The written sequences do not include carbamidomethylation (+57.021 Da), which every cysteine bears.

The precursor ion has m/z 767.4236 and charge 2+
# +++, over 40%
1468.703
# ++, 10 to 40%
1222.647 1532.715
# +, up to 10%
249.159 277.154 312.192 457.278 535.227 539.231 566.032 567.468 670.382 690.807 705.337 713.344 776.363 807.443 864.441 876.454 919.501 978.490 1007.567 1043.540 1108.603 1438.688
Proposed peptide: [+27.9949]-VAINTSIHNVGPGVK (prob. 0.85) or something else (prob. 0.15)
Elemental formula: C67H112N20O21
Bond coverage: 7 of 14
From protein: Uncharacterized protein (CHLRE_01g013700v5, A8HPF4)
Organism: Chlamydomonas reinhardtii
Neutral mass: 1532.833 Da
Fragment matches: 1222.647 = y12, 807.443 = y8, 1108.603 = y11, 1007.567 = y10, 864.441 = b8, 978.490 = b9, 457.278 = y5, 670.382 = y7, 312.192 = b3

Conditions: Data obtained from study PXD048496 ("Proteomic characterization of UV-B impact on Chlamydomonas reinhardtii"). The sample comes from Chlamydomonas reinhardtii. The sample: material: cells, membrane-enriched pellet; treatment: UV-B; time: 16 h; medium: High Salt Medium. Digestion of the proteins employed trypsin. Measured on Q Exactive HF.